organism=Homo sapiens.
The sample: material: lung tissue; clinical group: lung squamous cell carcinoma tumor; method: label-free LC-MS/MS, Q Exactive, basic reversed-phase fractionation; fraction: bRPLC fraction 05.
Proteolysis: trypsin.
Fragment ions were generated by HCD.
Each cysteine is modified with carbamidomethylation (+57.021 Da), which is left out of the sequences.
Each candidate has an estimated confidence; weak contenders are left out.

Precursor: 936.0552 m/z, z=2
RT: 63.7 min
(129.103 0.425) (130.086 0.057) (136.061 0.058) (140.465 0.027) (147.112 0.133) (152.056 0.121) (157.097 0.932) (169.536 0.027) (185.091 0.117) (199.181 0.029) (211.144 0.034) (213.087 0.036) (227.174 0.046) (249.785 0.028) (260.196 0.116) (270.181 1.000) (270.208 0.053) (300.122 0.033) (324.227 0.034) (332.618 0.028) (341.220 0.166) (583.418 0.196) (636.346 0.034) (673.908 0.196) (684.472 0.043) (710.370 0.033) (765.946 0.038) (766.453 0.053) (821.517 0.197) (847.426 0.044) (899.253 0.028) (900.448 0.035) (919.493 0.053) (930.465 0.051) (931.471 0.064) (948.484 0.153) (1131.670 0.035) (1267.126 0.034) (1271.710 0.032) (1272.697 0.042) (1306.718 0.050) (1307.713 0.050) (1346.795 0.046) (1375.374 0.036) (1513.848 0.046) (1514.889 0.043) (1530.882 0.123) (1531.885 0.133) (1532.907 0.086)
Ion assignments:
270.181 b2
157.097 b1
129.103 a1
821.517 y7
673.908 y12++
583.418 y5
341.220 b3
147.112 y1
1531.885 y14 M+1
1530.882 y14
185.091 internal PS
260.196 y2
130.086 y1-NH3
766.453 y14++ M+1
919.493 b9-H2O
1346.795 y12
1513.848 y14-NH3
227.174 internal LL
684.472 y6
765.946 y14++
213.087 internal PD
211.144 internal PL
324.227 internal PLI
199.181 internal LL-CO
Best match: (carb)-ILAPSPDSLLHTPLIIK
Reliability: almost certain, 99%
Molecular formula: C87H147N21O24
Mass error: +1.6 ppm
Intensity explained: 78%
Measured neutral mass: 1870.096 Da